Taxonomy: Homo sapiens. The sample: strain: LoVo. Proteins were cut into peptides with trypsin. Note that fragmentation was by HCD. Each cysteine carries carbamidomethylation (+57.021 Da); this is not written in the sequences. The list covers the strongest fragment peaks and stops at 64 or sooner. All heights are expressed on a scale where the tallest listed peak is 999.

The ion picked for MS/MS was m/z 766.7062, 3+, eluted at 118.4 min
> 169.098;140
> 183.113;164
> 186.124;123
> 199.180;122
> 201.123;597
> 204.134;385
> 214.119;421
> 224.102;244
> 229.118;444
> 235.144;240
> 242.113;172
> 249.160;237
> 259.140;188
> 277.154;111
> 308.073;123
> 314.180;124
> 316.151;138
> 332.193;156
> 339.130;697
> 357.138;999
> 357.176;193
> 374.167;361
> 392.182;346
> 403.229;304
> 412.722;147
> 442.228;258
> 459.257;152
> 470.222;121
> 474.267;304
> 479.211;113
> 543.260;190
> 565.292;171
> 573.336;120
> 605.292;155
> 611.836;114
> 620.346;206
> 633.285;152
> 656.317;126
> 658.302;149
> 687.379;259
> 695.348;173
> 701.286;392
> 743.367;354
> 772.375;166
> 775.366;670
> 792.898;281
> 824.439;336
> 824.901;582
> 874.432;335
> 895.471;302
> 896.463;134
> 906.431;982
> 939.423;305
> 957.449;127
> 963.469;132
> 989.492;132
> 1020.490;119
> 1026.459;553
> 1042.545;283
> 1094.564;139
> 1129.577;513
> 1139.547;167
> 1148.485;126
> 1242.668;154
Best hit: (+43.01)-KSDIYVCMISYAHNVAAQGK - very strong
Modifications: carbamylation on the N-terminus
Intensity explained: 56%
Bonds covered: 14 of 19
From protein: Rab GDP dissociation inhibitor alpha (GDI1, P31150)
Protein's organism: Homo sapiens
Measured neutral mass: 2297.097 Da
Order taken from the database: K1-S2, M8-Y11, G19-K20
Fragment matches: 183.113: int(IS-H2O); 186.124: y2-H2O; 201.123: int(IS); 204.134: y2; 214.119: int(NV); 229.118: int(DI); 242.113: b2-NH3; 249.160: int(IY-CO); 259.140: b2; 277.154: int(IY); 314.180: y3-H2O; 316.151: int(SDI); 332.193: y3; 357.138: b3-NH3; 374.167: b3; 392.182: int(DIY); 403.229: y4; 412.722: y8(2+); 470.222: b4-NH3; 474.267: y5; 479.211: int(SDIY); 573.336: y6; 633.285: b5-NH3; 687.379: y7; 695.348: y13(2+); 775.366: y14(2+); 824.439: y8; 824.901: y15(2+); 895.471: y9; 906.431: y16(2+); 1020.490: y18(2+)